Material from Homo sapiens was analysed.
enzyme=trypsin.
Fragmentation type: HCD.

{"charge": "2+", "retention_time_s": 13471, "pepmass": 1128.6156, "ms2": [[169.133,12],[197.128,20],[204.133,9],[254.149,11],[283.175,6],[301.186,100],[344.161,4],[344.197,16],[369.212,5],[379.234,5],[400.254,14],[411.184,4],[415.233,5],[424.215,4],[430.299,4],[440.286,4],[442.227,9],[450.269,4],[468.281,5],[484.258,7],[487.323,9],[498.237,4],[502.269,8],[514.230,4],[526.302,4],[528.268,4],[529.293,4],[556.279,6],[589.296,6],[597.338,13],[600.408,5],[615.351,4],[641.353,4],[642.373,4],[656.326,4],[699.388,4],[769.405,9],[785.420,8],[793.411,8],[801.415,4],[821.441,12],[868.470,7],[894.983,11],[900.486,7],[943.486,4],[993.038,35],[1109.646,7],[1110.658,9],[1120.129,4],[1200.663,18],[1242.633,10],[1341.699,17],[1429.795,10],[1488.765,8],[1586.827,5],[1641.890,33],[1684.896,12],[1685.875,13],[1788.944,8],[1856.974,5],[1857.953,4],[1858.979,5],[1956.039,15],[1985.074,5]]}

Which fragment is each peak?
internal PV-28 (169.133) | internal PV (197.128) | y2 (204.133) | b3-18 (254.149) | y3-18 (283.175) | y3 (301.186) | internal PVF (344.197) | b4 (369.212) | y4 (400.254) | a5 (440.286) | internal PDTK (442.227) | b5-18 (450.269) | b5 (468.281) | y5 (529.293) | internal PVFPD (556.279) | b6-18 (597.338) | b6 (615.351) | y6 (642.373) | y16^2 (821.441) | y17^2 (894.983) | y19^2 (993.038) | y12 (1200.663) | y14 (1429.795) | y16 (1641.890) | y17 (1788.944) | b18 (1856.974) | b19 (1956.039) | y19 (1985.074)

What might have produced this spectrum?
* ASIPVFPDTKPYGALGLEVPGK [0.99]